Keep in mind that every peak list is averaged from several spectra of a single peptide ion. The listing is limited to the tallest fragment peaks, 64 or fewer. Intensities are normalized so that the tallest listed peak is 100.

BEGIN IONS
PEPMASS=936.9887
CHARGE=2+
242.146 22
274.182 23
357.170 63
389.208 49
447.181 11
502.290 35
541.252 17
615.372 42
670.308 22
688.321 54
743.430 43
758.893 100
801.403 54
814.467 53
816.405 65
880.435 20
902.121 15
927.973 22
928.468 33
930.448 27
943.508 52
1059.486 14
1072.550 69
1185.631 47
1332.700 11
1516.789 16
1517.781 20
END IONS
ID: LQDPSFLEEAQLIDVR - 99%
Elemental formula: C83H133N21O28; Calculated monoisotopic mass: 1871.9629 Da; Backbone bonds with an ion: 13 of 15; Order not shown by the fragments: P4-S5, V15-R16
Matched peaks: 242.15 (b2), 274.18 (y2), 357.17 (b3), 389.21 (y3), 447.18 (internal DPSF), 502.29 (y4), 541.25 (b5), 615.37 (y5), 670.31 (b6-H2O), 688.32 (b6), 743.43 (y6), 758.89 (y13++), 801.40 (b7), 814.47 (y7), 816.41 (y14++), 880.44 (y15++), 927.97 (parent-H2O++), 928.47 (parent-NH3++), 930.45 (b8), 943.51 (y8), 1059.49 (b9), 1072.55 (y9), 1185.63 (y10), 1332.70 (y11), 1516.79 (y13), 1517.78 (y13 M+1)

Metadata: Sample: Zea mays. Precursors were fragmented using CID.